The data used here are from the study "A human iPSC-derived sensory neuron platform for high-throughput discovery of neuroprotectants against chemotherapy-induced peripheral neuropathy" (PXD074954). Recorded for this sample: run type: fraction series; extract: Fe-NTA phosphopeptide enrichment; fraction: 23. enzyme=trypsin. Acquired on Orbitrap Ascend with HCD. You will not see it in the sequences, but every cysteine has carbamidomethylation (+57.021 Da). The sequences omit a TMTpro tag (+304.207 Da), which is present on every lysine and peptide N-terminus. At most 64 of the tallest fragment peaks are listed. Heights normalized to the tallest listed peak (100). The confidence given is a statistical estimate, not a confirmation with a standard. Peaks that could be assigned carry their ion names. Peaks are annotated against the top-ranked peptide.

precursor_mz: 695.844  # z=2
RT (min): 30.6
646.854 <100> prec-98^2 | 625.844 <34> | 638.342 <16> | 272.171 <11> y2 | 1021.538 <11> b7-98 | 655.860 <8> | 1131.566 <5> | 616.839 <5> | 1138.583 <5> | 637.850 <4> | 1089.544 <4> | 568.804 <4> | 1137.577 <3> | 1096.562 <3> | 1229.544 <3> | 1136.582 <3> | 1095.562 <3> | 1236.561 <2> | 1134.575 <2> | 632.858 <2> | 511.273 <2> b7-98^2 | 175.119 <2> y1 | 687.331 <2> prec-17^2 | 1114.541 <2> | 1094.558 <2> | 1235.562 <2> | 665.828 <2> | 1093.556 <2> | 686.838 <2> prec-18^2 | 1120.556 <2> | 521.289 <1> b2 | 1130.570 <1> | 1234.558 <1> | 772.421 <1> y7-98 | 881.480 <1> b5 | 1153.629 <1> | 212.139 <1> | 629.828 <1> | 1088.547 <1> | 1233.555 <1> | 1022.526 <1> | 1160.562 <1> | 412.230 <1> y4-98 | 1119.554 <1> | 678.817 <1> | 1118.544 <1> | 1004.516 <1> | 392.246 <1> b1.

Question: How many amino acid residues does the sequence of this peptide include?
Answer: It has 9 residues.

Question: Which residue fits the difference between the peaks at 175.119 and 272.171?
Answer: The gap equals 97.052 and corresponds to proline (P), which has a residue mass of 97.053.

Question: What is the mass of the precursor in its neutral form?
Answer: Multiplying (m/z − 1.00728) by 2 gives a neutral mass of 1389.673 Da.

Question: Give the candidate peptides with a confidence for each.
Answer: {"SEGFRAS(+79.97)PR": 0.99}

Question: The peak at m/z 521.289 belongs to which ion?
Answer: m/z 521.289 corresponds to b2, i.e. the first 2 residues (SE), charge 1+.

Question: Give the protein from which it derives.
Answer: Isoform 6 of Dystonin (DST, Q03001-11), residues 71 to 79.